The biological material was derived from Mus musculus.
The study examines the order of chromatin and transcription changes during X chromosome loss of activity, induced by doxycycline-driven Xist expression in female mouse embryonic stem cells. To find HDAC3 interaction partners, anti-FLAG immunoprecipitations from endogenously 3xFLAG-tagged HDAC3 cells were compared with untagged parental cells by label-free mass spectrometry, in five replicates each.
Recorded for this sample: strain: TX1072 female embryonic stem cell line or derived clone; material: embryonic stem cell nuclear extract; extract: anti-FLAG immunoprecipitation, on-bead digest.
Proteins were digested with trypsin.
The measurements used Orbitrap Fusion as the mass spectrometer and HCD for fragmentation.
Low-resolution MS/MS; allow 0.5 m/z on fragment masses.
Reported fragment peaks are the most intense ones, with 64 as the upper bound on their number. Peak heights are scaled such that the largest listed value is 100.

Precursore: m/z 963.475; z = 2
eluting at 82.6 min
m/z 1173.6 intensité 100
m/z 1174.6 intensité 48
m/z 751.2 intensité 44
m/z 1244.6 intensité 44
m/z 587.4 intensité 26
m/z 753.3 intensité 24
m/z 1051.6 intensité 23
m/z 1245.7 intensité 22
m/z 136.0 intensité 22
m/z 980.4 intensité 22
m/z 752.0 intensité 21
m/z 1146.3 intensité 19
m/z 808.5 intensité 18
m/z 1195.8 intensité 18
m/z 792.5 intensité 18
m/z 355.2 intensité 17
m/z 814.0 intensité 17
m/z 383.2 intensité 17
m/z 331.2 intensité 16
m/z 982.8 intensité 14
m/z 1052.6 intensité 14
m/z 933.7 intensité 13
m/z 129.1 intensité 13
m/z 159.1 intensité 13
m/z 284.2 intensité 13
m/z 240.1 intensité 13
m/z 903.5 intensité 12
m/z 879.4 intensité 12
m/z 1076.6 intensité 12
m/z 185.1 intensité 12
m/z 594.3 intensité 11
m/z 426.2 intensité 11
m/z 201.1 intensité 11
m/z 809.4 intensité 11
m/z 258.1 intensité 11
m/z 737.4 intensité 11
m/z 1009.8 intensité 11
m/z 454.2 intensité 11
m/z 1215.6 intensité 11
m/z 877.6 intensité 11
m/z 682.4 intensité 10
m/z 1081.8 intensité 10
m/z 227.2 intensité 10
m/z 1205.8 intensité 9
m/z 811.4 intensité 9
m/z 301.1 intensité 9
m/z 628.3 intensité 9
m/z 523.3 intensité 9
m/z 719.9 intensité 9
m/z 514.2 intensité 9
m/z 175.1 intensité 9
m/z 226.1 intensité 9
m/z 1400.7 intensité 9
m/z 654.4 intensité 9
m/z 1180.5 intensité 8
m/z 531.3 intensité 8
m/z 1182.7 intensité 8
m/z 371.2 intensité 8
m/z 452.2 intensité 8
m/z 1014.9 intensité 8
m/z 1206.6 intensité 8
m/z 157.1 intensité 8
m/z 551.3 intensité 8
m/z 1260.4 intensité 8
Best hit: ADLPEGVAPPGLSPAEFCR [90%]
Modifications: none
Formula: C85H132N22O27S
Calculated mass: 1924.9353 Da
Cleavages seen: 6 of 18
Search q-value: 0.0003
Precursor neutral mass: 1924.935 Da
Ion assignments:
1173.6	y11
1174.6	y11 iso1
1244.6	y12
587.4	y11++
753.3	b8
1245.7	y12 iso1
814.0	y16++
159.1	a2
1076.6	y10
682.4	b7
175.1	y1
1400.7	y14
654.4	a7
157.1	y1-H2O